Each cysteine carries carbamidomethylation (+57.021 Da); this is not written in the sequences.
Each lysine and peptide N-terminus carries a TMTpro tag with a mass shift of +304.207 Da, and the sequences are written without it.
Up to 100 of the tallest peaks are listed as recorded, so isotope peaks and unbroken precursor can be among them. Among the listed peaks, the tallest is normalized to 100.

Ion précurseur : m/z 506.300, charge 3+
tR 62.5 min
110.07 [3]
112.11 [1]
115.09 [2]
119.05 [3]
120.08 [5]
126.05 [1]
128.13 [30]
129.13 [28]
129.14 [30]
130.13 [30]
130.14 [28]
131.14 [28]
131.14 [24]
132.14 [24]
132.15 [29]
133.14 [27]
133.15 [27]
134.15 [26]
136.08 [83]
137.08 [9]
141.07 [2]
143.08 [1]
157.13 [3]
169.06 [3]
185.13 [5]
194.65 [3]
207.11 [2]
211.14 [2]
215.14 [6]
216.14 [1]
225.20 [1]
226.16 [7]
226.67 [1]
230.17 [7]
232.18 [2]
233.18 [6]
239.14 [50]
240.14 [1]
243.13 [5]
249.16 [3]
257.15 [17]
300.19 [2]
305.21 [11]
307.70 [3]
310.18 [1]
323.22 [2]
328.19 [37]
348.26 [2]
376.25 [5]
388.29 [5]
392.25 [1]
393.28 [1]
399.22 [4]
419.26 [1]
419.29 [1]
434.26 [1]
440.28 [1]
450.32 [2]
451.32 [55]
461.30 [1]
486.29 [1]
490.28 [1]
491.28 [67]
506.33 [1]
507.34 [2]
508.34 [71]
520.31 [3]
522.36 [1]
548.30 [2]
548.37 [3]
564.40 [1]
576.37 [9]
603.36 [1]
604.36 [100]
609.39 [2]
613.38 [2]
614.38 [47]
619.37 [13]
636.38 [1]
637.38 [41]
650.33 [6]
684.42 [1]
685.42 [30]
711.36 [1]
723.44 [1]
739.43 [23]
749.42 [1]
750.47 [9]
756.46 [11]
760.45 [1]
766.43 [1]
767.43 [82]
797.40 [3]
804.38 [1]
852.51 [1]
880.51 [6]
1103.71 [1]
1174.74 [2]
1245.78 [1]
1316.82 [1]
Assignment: ADLYLEGK
Certainty: confident
Other possibilities: none in contention
Mods: only the fixed ones; Elemental formula: C57[13C]14H115N11[15N]4O20; Explained intensity: 75%; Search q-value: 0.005; Protein match: Isoleucine--tRNA ligase, mitochondrial (Iars2, A0A0G2K261); Location: 618-625; Measured neutral mass: 1515.878 Da; Stretches of unproven order: none
Interpreted peaks: 451.32 = y1, 226.16 = y1(2+), 508.34 = y2, 637.38 = y3, 750.47 = y4, 376.25 = b1, 491.28 = b2, 604.36 = b3, 767.43 = b4, 880.51 = b5, 619.37 = y3-H2O, 749.42 = b4-H2O, 348.26 = a1, 576.37 = a3, 739.43 = a4, 852.51 = a5, 215.14 = internal LE-CO, 243.13 = internal LE, 136.08 = imm(Y), 305.21 = intact tag, 128.13 = reporter, 129.13 = reporter, 129.14 = reporter, 130.13 = reporter, 130.14 = reporter, 131.14 = reporter, 131.14 = reporter, 132.14 = reporter, 132.15 = reporter, 133.14 = reporter, 133.15 = reporter, 134.15 = reporter, 137.08 = imm(Y) isotope, 216.14 = internal LE-CO isotope, 226.67 = y1(2+) isotope

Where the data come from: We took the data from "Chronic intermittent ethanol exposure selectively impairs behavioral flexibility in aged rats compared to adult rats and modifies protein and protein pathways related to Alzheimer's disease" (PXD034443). Organism(s): Rattus norvegicus. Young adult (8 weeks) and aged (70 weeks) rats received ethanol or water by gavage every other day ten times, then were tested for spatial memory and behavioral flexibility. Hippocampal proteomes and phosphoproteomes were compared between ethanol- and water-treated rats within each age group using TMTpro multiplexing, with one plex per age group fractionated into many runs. The sample: material: hippocampus; time: aged (70 weeks old at start); tmt mix: ethanol gavage and water gavage rats; fraction: 1. Proteolysis was carried out with trypsin. The mass spectrometer used for acquisition was Q Exactive HF.